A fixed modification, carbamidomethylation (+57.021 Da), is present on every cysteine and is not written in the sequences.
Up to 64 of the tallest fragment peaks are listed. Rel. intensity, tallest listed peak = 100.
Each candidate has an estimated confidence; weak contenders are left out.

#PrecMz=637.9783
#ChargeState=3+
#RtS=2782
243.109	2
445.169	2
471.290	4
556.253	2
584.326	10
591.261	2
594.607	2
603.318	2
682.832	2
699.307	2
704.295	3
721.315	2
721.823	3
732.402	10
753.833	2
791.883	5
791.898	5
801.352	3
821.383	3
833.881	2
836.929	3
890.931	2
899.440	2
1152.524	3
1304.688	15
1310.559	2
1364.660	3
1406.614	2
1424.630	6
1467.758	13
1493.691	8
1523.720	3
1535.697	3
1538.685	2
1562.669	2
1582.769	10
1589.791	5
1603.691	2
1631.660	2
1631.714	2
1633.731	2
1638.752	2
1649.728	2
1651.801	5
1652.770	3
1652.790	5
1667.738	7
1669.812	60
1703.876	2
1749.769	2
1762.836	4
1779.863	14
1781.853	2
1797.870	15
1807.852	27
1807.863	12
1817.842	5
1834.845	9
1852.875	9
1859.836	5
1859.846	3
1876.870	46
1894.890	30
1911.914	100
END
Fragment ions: 243.109 = b2, 445.169 = b4, 471.290 = y4, 584.326 = y10(2+), 721.315 = b12(2+), 721.823 = b12(2+) isotope, 732.402 = y6, 791.898 = y13(2+), 833.881 = b14(2+), 890.931 = y15-NH3(2+), 899.440 = y15(2+), 1304.688 = y11, 1310.559 = b11-NH3, 1467.758 = y12, 1538.685 = b13, 1582.769 = y13, 1649.728 = b14-NH3, 1651.801 = y14-H2O, 1652.790 = y14-NH3, 1669.812 = y14, 1779.863 = y15-H2O, 1797.870 = y15, 1911.914 = prec
Best hit: NQSDYHANLHFNPQVK
Confidence: secure
Competing matches: n/a
Molecular formula: C84H122N26O26
Calculated monoisotopic mass: 1910.9024 Da
Bonds covered: 10 of 15
Measured neutral mass: 1910.913 Da
Order taken from the database: A7-H10, F11-N12, V15-K16

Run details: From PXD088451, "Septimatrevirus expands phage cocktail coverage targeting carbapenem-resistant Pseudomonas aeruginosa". Proteins extracted in SDT buffer at 95°C, FASP digestion with trypsin, peptides extracted with formic acid/acetonitrile into PEG-preloaded vials; nanoLC (RSLC, 2-column, 108 min) DDA on timsTOF HT. Proteolytic enzyme: trypsin. Note that the instrument was timsTOF HT.